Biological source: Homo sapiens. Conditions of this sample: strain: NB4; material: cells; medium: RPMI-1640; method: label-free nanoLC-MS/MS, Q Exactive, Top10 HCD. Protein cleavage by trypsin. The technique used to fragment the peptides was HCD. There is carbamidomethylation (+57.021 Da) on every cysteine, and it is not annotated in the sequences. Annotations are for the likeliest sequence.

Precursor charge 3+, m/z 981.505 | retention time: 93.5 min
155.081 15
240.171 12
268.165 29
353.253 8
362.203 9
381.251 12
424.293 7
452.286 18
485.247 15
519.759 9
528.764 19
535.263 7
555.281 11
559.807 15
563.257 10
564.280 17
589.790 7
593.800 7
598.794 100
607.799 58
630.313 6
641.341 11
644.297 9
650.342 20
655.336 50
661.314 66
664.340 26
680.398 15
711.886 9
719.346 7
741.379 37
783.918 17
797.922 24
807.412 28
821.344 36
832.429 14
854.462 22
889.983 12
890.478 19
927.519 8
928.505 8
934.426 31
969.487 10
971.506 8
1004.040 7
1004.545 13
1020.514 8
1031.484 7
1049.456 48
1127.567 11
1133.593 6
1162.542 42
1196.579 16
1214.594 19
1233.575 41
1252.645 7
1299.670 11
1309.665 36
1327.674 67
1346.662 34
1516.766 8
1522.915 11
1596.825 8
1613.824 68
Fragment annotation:
m/z 268.165: IPG internal
m/z 362.203: y(3)
m/z 381.251: IPGI internal
m/z 452.286: PGILA internal
m/z 661.314: y(6)
m/z 664.340: b(6)
m/z 807.412: y(15)++
m/z 821.344: y(7)
m/z 934.426: y(8)
m/z 971.506: b(9)
m/z 1049.456: y(9)
m/z 1162.542: y(10)
m/z 1233.575: y(11)
m/z 1346.662: y(12)
m/z 1516.766: y(14)
m/z 1613.824: y(15)
Ranked matches: {"[Acetyl]-QVASHVGLHSASIPGILALDLCPSDTNK": "high"}
Modifications: acetylation on the N-terminus
Molecular formula: C127H208N36O42S
Monoisotopic mass: 2941.4968 Da
Intensity explained: 37%
Backbone bonds with an ion: 12 of 27
Protein match: Pre-mRNA-processing factor 19 (PRPF19, Q9UMS4)
Position in protein: 209-236
Protein's organism: Homo sapiens
Residues the ladder does not order: Q1-V6, G7-H9, S10-I13, G15-I16, P23-D25, T26-K28